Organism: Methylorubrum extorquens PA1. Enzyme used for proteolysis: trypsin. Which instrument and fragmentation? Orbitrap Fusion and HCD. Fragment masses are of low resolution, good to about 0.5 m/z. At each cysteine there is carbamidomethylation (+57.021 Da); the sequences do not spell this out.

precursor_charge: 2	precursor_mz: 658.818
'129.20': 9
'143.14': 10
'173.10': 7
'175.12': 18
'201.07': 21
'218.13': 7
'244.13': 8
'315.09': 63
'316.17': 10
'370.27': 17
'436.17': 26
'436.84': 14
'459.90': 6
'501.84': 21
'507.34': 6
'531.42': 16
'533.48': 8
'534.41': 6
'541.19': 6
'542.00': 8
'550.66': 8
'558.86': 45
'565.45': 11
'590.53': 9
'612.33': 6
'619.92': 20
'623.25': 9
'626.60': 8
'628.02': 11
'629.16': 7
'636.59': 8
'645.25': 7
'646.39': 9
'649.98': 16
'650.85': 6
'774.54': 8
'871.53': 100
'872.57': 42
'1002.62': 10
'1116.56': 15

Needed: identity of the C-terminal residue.
That is arginine (R).

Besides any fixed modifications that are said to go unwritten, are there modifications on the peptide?
None to report.

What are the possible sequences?
1. AENMPKDNIER, confident

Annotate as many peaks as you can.
- 871.53: y7
- 315.09: b3
- 558.86: y9²⁺
- 872.57: y7 iso1
- 436.17: y7²⁺
- 501.84: y8²⁺
- 201.07: b2
- 175.12: y1
- 649.98: prec-H2O²⁺
- 531.42: y4
- 1116.56: y9
- 1002.62: y8
- 646.39: y5
- 623.25: y10²⁺
- 774.54: y6
- 173.10: a2
- 507.34: b9²⁺

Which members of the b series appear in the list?
b2, b3 and b9.